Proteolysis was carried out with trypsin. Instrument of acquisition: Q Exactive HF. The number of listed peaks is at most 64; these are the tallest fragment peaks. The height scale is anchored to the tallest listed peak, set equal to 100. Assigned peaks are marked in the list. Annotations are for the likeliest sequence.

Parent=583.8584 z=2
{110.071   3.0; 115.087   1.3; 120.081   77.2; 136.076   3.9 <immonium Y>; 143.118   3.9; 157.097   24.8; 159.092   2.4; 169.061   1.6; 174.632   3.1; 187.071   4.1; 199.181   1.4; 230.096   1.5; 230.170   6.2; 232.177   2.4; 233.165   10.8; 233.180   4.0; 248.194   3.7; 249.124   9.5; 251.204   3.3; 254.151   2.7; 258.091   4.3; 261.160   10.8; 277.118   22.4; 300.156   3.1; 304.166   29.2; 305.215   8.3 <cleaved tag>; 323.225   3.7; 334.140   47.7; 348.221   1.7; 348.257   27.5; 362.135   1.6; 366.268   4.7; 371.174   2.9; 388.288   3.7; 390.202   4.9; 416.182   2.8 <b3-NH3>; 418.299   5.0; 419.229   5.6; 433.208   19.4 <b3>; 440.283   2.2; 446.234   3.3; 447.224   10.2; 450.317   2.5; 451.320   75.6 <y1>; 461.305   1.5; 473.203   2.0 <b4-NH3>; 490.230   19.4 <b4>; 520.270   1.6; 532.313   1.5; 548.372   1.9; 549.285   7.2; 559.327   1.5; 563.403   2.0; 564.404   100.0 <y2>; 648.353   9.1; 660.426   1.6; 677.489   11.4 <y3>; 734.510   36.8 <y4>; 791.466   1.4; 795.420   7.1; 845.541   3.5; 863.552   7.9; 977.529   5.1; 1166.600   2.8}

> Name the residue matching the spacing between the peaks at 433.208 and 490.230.
Observed difference: 57.022. Matching residue: glycine (G). Residue mass: 57.021.

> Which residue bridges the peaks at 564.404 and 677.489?
The two peaks differ by 113.085; this matches leucine or isoleucine (L/I), residue mass 113.084.

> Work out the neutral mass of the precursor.
1165.702 Da, i.e. (m/z − 1.00728) × 2.

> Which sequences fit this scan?
#1 (+42.01)-INYGILK(+304.21): 95%